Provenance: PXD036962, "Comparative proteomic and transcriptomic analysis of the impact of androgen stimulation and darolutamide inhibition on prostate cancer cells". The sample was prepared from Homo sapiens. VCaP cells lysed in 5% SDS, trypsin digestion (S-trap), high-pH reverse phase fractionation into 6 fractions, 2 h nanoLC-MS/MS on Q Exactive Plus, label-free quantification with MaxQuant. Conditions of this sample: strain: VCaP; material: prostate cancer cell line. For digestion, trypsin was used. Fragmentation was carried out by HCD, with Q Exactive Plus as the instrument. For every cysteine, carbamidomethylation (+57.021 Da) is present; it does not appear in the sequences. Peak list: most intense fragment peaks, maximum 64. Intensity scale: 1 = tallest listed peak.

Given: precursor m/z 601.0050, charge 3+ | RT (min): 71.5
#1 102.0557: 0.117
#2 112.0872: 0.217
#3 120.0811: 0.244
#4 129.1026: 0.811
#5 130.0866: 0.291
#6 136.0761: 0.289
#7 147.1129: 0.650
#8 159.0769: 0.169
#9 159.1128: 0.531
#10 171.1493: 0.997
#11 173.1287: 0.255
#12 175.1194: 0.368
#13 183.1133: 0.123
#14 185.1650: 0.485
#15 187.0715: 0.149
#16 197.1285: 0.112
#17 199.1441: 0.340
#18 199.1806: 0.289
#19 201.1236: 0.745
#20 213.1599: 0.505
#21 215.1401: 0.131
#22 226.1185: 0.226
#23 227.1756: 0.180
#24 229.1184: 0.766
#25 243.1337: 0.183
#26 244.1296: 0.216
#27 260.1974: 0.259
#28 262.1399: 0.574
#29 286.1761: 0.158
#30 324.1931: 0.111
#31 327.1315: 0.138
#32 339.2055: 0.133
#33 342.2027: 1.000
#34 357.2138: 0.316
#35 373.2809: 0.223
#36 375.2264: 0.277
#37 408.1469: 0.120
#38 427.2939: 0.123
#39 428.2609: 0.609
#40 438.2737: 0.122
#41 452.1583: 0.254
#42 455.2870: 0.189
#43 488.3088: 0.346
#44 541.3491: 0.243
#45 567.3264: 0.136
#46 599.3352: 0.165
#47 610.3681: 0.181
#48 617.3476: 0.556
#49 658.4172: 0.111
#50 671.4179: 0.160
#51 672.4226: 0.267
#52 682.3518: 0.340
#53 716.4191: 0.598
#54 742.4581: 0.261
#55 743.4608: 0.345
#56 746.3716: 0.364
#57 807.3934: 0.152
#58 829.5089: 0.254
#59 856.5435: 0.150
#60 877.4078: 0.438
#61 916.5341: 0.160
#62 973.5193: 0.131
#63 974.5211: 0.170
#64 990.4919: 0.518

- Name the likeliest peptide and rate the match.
  VVDKLENSSLVELIDK
Conf.: near certain

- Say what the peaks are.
  imm. E = 102.0557; y1-H2O = 129.1026; y1-NH3 = 130.0866; y1 = 147.1129; a2 = 171.1493; b2 = 199.1441; y2-H2O = 244.1296; y2 = 262.1399; a3 = 286.1761; internal-LVE-H2O = 324.1931; internal-LVE = 342.2027; y3-H2O = 357.2138; y3 = 375.2264; internal-LVEL = 455.2870; y4 = 488.3088; y5-H2O = 599.3352; y5 = 617.3476; y6 = 716.4191; y7 = 829.5089; y8 = 916.5341

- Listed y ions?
  y1, y2, y3, y4, y5, y6, y7 and y8.

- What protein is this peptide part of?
  Tudor domain-containing protein 1 (TDRD1, Q9BXT4), residues 640 to 655.

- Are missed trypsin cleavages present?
  Yes, 1: after K4.

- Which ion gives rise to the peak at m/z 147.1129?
  You are looking at y1 at m/z 147.1129, which corresponds to the last residue (K), charge 1+.